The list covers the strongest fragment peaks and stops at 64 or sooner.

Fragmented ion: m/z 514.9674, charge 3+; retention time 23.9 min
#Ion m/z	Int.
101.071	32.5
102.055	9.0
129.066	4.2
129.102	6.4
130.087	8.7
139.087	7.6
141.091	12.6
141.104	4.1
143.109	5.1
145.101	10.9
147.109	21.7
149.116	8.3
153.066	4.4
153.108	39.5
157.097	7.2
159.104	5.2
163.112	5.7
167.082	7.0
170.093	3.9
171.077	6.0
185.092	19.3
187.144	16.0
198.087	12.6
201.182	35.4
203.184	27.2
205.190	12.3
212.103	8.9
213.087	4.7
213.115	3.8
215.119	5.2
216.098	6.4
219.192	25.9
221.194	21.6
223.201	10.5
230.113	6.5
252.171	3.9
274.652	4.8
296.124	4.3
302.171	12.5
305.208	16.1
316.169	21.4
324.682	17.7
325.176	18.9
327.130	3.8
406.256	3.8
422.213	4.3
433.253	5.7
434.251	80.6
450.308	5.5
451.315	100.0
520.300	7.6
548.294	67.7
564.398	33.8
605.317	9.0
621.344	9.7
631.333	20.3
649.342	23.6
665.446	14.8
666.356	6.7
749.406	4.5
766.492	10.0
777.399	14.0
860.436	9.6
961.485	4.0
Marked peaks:
- Q immonium, 101.07
- E immonium, 102.06
- internal-NT-H2O, 198.09
- internal-TQ-H2O, 212.10
- internal-NT, 216.10
- internal-TQ, 230.11
- whole tag, 305.21
- a1, 406.26
- b1, 434.25
- y1, 451.32
- a2, 520.30
- b2, 548.29
- y2, 564.40
- a3, 621.34
- b3-H2O, 631.33
- b3, 649.34
- y3, 665.45
- a4, 749.41
- y4, 766.49
- b4, 777.40
- b5-H2O, 860.44
- b6-H2O, 961.49
Peptide: (itraq8)-ENTQTTIK(itraq8) [99%]
Elemental formula: C52[13C]14H115N17[15N]2O22
Intensity explained: 51%
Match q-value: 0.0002

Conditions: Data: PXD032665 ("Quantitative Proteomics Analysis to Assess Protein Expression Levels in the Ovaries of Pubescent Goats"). Source organism: Capra hircus. Recorded for this sample: strain: Anhui white goat; material: ovary; itraq mix: prepubertal and pubertal ovaries. Proteins were subjected to digestion with trypsin. Analysis was carried out on Q Exactive HF.